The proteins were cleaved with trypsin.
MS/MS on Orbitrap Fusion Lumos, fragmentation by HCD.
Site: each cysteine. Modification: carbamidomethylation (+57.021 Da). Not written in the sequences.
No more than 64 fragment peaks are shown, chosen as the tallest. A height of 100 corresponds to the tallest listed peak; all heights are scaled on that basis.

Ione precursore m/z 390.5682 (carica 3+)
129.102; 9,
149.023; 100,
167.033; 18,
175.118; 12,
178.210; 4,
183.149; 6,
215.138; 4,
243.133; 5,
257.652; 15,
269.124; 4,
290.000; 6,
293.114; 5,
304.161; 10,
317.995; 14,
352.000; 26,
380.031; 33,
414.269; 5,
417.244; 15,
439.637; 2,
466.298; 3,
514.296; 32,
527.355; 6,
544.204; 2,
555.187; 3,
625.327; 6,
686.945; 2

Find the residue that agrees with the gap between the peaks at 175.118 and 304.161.
A gap of 129.043 fits glutamate (E), residue mass 129.043.

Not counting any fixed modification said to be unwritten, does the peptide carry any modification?
No, none.

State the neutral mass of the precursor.
Take the m/z, subtract 1.00728, multiply what remains by 3, and you get 1168.683 Da.

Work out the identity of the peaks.
175.12 [y1]; 304.16 [y2]; 417.24 [y3]; 514.30 [y4]; 257.65 [y4^2]; 414.27 [b4]; 527.36 [b5]; 625.33 [y5-H2O]

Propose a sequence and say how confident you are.
AKITLEPLER (confidence 99%)

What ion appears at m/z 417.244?
The peak at m/z 417.244 belongs to y3, i.e. the last 3 residues (LER), charge 1+.

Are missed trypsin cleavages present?
1 (after K2).